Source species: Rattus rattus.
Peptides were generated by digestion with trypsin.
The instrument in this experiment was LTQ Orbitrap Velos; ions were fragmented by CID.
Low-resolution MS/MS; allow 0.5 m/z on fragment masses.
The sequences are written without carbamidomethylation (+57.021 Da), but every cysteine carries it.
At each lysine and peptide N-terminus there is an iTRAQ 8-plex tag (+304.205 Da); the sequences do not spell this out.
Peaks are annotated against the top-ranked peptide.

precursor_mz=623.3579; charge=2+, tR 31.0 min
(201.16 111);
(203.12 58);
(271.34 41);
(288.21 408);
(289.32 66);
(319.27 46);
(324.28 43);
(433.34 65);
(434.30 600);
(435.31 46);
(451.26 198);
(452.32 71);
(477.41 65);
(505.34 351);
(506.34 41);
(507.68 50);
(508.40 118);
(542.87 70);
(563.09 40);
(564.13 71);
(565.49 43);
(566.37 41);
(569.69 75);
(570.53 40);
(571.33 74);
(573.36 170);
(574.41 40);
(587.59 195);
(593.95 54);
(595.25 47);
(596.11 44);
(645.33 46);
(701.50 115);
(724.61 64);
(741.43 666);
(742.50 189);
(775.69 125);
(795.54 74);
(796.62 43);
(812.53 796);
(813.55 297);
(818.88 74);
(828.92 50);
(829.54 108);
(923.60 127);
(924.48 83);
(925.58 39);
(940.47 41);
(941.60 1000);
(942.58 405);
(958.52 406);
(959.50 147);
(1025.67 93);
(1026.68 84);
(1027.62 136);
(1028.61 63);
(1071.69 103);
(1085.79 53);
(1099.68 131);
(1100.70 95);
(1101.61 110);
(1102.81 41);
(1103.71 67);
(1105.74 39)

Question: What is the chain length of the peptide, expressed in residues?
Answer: 8 residues.

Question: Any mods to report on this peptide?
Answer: No, none to report.

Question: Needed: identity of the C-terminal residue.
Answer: Arginine, i.e. R.

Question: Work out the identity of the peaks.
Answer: 288.21 (y(2)), 434.30 (b(1)), 435.31 (b(1) isotope), 477.41 (a(2)), 505.34 (b(2)), 506.34 (b(2) isotope), 701.50 (b(4)), 741.43 (y(6)), 742.50 (y(6) isotope), 795.54 (y(7)-NH3), 796.62 (y(7)-NH3 isotope), 812.53 (y(7)), 813.55 (y(7) isotope), 829.54 (b(5)), 940.47 (b(6)-H2O), 958.52 (b(6)), 959.50 (b(6) isotope), 1071.69 (b(7))

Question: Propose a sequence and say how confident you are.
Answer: {"EAPVQELR": "99%"}

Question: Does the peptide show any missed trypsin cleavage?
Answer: Zero.

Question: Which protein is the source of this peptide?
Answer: Vacuolar protein sorting 13 homolog A (Vps13a, A0A8I5ZVN0, Rattus norvegicus), residues 1536 to 1543; number of other genes with the same peptide: 1.

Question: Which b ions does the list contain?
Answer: b1, b2, b4, b5, b6 and b7.

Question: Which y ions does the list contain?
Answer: y2, y6 and y7.